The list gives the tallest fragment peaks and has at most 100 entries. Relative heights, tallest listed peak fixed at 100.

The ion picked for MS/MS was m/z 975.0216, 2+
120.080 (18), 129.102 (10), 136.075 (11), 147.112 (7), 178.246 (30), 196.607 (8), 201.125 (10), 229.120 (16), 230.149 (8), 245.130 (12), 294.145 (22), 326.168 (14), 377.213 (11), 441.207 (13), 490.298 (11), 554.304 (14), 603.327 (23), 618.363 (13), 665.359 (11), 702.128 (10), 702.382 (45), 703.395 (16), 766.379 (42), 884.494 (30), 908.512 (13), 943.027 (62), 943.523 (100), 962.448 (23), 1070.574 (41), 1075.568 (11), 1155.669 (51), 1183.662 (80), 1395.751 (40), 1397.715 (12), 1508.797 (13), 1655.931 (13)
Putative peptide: ARDLFPALWIPDLFM(ox)K
Confidence: very high, 99%
PTMs: oxidation on M15 | Elemental formula: C94H141N21O22S | Calculated mass: 1948.0281 Da | Intensity explained: 55% | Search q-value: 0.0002 | Measured neutral mass: 1948.029 Da
Fragment assignments:
* 147.11 = y1
* 294.15 = y2
* 554.30 = y4
* 766.38 = y6
* 603.33 = b5
* 884.49 = b8
* 1070.57 = b9
* 1183.66 = b10
* 1395.75 = b12
* 1508.80 = b13
* 129.10 = y1-H2O
* 230.15 = y2-CH4SO
* 490.30 = y4-CH4SO
* 702.38 = y6-CH4SO
* 665.36 = y11-NH3++
* 1155.67 = a10
* 326.17 = internal IPD
* 120.08 = imm. F

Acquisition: Sample conditions: organism: Saccharomyces cerevisiae. The proteins were cleaved with trypsin. The method of fragmentation was HCD.